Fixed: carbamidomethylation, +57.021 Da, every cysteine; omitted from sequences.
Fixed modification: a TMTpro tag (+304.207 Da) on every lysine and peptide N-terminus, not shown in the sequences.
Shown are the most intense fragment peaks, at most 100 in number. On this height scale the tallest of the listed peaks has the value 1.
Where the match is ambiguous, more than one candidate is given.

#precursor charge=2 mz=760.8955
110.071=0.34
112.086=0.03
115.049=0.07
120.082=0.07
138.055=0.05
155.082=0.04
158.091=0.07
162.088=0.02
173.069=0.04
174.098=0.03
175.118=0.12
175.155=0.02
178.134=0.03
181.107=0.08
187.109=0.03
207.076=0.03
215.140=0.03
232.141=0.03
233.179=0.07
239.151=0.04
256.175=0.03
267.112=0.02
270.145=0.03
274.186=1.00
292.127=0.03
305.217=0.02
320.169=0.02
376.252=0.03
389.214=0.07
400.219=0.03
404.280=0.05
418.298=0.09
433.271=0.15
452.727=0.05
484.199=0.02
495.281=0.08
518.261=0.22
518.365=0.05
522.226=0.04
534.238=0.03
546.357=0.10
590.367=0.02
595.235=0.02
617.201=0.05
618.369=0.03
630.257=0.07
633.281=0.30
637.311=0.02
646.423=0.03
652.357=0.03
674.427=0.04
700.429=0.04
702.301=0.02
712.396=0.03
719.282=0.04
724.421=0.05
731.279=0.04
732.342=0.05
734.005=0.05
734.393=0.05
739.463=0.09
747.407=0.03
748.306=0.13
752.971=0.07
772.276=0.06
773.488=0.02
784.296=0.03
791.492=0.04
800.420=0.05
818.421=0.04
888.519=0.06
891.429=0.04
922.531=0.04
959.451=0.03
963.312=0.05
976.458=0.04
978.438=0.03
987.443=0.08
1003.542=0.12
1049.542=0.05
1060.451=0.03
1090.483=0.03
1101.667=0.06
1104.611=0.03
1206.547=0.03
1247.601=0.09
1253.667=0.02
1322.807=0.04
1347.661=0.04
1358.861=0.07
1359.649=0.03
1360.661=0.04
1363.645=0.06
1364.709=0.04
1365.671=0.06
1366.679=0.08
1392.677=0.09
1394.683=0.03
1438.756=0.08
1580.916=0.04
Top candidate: QIQVN(+0.98)DEDVR
Estimated confidence: near certain
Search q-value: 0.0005 | Organism: Homo sapiens
Assigned peaks: 112.086 -> immonium R-NH3, 158.091 -> y1-NH3, 175.118 -> y1, 256.175 -> y2-H2O, 274.186 -> y2, 389.214 -> y3, 433.271 -> b1, 518.261 -> y4, 518.365 -> a2, 546.357 -> b2, 633.281 -> y5, 646.423 -> a3, 674.427 -> b3, 731.279 -> y6-NH3, 748.306 -> y6, 773.488 -> b4, 888.519 -> b5, 1003.542 -> b6, 1247.601 -> b8

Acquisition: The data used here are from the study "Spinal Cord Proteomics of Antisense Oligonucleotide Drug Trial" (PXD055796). Species: Homo sapiens. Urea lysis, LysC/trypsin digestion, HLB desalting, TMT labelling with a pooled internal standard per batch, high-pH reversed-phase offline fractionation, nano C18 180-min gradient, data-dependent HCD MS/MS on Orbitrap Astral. Conditions of this sample: run type: fraction series; material: spinal cord tissue; extract: high-pH reversed-phase peptide fraction; fraction: 23. The protease used was trypsin. Data were collected with HCD fragmentation on Orbitrap Astral.